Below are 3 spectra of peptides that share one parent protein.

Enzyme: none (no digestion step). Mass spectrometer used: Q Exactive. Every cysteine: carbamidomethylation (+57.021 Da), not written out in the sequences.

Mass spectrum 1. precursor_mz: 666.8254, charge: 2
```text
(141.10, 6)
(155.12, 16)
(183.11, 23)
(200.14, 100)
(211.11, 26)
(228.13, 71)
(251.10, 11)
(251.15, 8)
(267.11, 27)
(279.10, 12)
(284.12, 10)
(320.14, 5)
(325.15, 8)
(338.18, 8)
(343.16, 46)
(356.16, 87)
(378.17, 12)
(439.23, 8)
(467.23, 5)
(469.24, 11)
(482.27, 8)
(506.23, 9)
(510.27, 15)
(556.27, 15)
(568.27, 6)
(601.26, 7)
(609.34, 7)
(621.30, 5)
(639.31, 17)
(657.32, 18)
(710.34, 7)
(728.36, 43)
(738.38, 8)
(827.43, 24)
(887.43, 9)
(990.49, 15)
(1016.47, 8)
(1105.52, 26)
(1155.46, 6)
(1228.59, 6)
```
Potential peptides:
1) NLDYVATSIHEA - very high
Matched peaks:
200.14  a2
211.11  b2-NH3
228.13  b2
251.10  DY-CO internal
251.15  IH internal
267.11  HE internal
279.10  DY internal
325.15  b3-H2O
338.18  SIH internal
343.16  b3
356.16  y3
378.17  DYV internal
439.23  TSIH internal
467.23  SIHE internal
469.24  y4
506.23  b4
556.27  y5
639.31  y6-H2O
657.32  y6
710.34  y7-H2O
728.36  y7
827.43  y8
990.49  y9
1105.52  y10

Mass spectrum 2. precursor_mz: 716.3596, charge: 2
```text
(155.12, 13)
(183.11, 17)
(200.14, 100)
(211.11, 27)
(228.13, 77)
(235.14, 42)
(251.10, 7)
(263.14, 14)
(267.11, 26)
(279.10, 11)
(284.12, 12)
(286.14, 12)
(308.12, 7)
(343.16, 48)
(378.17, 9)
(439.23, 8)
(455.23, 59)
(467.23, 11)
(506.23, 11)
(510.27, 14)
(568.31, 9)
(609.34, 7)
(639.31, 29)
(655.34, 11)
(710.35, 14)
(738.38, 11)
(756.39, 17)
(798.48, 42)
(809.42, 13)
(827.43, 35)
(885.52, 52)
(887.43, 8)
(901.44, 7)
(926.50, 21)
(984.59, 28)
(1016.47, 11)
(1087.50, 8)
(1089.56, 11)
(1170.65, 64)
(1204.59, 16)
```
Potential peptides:
1) NLDYVATSIHEAV - very high
Matched peaks:
200.14  a2
211.11  b2-NH3
228.13  b2
235.14  YV-CO internal
251.10  DY-CO internal
263.14  YV internal
267.11  HE internal
279.10  DY internal
343.16  b3
378.17  DYV internal
439.23  TSIH internal
455.23  y4
467.23  SIHE internal
506.23  b4
568.31  y5
655.34  y6
738.38  y7-H2O
756.39  y7
809.42  y8-H2O
827.43  y8
926.50  y9
1089.56  y10
1204.59  y11

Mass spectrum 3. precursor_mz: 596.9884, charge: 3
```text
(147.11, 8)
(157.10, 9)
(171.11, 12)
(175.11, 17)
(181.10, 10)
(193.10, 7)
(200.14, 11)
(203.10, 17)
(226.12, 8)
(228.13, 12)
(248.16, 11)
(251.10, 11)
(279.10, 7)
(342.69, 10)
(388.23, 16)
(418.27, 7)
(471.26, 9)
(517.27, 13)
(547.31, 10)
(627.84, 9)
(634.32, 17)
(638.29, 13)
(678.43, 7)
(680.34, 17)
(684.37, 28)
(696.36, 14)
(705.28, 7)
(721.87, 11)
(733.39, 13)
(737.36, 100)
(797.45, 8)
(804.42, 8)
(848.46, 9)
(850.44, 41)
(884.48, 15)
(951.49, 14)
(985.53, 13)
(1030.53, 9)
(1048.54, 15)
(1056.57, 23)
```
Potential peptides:
1) KNLDYVATSIHEAVTK - very high
Matched peaks:
147.11  y1
226.12  b2-NH3
248.16  y2
342.69  y6(2+)
418.27  y4
471.26  b4
547.31  y5
634.32  b5
684.37  y6
721.87  b13(2+)
733.39  b6
797.45  y7
804.42  b7
884.48  y8
985.53  y9
1056.57  y10

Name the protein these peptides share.
Aspartate aminotransferase, cytoplasmic (Got1, P05201, Mus musculus).

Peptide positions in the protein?
KNLDYVATSIHEAVTK (396-411), NLDYVATSIHEA (397-408), NLDYVATSIHEAV (397-409).

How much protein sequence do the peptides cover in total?
Of the 413 residues in the protein, the peptides cover 16, or 4%.